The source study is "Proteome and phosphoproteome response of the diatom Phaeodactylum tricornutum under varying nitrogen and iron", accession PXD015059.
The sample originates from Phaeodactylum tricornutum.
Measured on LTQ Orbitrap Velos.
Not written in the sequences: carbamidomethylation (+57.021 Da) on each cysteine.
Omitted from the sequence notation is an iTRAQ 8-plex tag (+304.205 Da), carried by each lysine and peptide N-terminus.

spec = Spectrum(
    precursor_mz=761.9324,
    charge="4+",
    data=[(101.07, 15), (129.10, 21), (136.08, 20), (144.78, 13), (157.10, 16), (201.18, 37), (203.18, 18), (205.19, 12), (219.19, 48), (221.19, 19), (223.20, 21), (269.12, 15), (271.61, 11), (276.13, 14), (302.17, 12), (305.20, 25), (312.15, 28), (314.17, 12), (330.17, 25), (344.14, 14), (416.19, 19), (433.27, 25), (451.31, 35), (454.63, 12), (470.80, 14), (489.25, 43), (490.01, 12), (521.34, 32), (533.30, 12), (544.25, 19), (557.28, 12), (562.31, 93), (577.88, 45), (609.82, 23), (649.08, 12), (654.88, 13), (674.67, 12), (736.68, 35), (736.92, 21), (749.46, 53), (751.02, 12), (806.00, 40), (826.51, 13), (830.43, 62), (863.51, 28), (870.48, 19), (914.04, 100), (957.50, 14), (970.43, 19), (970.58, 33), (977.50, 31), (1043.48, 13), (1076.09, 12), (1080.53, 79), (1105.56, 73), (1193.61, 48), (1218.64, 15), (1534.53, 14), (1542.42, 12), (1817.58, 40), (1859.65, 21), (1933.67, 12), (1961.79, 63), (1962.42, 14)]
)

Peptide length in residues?
19 amino acid residues.

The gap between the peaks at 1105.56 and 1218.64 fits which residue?
Gap: 113.08 | Match: leucine or isoleucine (L/I) | Residue mass: 113.08

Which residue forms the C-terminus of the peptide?
K = lysine.

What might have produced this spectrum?
QEPGNFQITDIDDLLGTKK 99%

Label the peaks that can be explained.
451.31 [y1], 521.34 [y4 2+], 577.88 [y5 2+], 749.46 [y8 2+], 806.00 [y9 2+], 863.51 [y10 2+], 914.04 [y11 2+], 970.58 [y12 2+], 433.27 [b1], 562.31 [b2], 830.43 [b5], 977.50 [b6], 1105.56 [b7], 1218.64 [b8], 269.12 [int PGN], 312.15 [int ITD-H2O], 330.17 [int ITD], 344.14 [int DID], 416.19 [int PGNF], 544.25 [int PGNFQ], 101.07 [imm(Q)]

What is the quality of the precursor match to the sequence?
We calculate m/z 761.9312, so the error is +1.5 ppm.

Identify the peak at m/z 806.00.
At m/z 806.00 the ion is y9 2+, which denotes the last 9 residues (IDDLLGTKK), charge 2+.

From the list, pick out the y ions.
y1, y4, y5, y8, y9, y10, y11 and y12.